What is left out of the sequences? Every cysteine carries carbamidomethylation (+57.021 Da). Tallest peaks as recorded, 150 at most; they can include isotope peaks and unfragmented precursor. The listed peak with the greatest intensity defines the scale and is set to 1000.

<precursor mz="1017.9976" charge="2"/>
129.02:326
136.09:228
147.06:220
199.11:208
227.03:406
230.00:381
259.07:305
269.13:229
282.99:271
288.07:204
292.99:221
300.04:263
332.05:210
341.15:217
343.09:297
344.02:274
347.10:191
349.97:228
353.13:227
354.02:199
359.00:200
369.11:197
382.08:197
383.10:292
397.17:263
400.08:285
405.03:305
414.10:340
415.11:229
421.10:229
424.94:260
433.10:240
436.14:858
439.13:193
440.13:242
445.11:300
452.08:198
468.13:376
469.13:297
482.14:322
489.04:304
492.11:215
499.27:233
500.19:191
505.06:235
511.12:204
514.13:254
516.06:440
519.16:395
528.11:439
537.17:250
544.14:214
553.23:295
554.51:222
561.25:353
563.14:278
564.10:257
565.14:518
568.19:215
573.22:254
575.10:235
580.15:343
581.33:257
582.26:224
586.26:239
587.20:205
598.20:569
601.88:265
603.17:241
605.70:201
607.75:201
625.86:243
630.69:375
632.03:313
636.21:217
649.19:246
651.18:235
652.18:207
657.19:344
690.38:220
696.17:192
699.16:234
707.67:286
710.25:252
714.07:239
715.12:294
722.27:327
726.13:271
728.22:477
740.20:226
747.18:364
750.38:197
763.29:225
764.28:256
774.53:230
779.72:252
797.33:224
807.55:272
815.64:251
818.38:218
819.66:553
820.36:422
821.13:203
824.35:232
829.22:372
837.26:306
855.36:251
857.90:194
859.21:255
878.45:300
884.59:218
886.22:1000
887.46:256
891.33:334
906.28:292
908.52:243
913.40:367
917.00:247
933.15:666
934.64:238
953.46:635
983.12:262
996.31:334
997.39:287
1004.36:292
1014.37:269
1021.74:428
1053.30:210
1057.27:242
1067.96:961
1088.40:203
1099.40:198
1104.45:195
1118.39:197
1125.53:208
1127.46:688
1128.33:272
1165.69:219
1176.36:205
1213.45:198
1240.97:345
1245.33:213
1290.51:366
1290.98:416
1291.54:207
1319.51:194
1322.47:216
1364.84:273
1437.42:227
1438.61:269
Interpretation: ALADNLFYLQGTYESMAK - very strong, 99%
Molecular formula: C92H139N21O29S
Precursor error: +1.9 ppm
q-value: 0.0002
Protein match: Alpha-1,4 glucan phosphorylase (Tery_3694, Q10YB9)
Species: Trichodesmium erythraeum
Precursor neutral mass: 2033.981 Da
Order not fixed by the main ion series: A1-L6, S15-A17
Annotated peaks: y1 147.06, y4 436.14, y5 565.14, y6 728.22, y7 829.22, y8 886.22, y9 1014.37, y10 1127.46, y11 1290.51, b6 598.20, y1-H2O 129.02, y3-NH3 332.05, b4-H2O 353.13, b5-NH3 468.13, b6-H2O 580.15, b8-NH3 891.33, a4 343.09, y6-H2O or y12-H2O²⁺ 710.25, Imm-Y 136.09, y10 M+1 1128.33

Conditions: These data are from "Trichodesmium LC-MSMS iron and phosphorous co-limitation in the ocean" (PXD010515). The sample comes from Trichodesmium erythraeum IMS101. The proteins had been digested by trypsin. The measurements were made on Orbitrap Fusion. Fragment m/z values are accurate only to about 0.5.